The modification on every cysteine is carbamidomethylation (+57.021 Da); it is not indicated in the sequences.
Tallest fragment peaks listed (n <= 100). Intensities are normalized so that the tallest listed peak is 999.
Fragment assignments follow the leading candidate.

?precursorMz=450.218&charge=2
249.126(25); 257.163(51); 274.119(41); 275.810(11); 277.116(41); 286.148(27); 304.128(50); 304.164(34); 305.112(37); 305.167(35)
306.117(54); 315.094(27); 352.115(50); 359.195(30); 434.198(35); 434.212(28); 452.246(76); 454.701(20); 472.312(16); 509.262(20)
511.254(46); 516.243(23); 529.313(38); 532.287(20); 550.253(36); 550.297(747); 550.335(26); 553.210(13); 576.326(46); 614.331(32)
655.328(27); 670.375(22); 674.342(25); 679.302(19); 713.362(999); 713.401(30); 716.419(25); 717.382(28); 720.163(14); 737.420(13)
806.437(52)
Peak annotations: 277.12 is int. FE, 286.15 is y2-H2O, 304.16 is y2, 434.20 is y3-NH3, 532.29 is y4-H2O, 550.30 is y4, 713.36 is y5
Proposed peptide: GEYVFER, more likely than not, 75%
Neutral mass: 898.421 Da

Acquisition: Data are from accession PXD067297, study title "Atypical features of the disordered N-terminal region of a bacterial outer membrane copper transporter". The biological material was derived from Caulobacter vibrioides NA1000. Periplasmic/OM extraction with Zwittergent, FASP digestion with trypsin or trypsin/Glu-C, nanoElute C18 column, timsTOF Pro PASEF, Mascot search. Digestion was done with trypsin. Acquisition instrument: timsTOF Pro.